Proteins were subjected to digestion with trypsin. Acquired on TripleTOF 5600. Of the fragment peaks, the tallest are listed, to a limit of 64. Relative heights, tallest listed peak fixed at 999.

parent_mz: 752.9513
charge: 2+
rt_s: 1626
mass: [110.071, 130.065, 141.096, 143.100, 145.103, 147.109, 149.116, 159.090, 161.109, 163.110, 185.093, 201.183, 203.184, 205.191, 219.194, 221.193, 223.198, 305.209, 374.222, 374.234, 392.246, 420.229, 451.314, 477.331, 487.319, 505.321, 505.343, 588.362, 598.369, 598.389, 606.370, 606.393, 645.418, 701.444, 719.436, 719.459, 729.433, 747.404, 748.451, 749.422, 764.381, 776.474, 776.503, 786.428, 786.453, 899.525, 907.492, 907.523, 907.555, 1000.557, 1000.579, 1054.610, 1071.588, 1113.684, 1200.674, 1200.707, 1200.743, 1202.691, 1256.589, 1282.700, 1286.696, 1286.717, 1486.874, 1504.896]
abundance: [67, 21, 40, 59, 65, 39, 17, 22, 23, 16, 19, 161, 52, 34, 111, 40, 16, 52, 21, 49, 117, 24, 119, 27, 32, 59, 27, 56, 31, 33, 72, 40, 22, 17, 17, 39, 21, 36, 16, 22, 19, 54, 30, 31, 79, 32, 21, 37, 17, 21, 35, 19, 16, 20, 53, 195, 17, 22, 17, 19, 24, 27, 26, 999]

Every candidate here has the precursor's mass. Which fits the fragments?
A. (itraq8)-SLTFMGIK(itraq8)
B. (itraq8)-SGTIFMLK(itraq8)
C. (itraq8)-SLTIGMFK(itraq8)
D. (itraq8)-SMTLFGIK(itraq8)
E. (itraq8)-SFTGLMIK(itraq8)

C, peptide (itraq8)-SLTIGMFK(itraq8). Ion matches (b and y): 8 for A, 4 for B, 14 for C, 4 for D and 4 for E.

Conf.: 0.99
Marked peaks:
b1: 392.246
y1: 451.314
a2: 477.331
b2-H2O: 487.319
b2: 505.321
b3-H2O: 588.362
y2: 598.389
b3: 606.370
b4-H2O: 701.444
b4: 719.459
y3: 729.433
b5: 776.474
y4: 786.453
y5: 899.525
b6: 907.523
y6: 1000.579
b7: 1054.610
y7: 1113.684
parent: 1504.896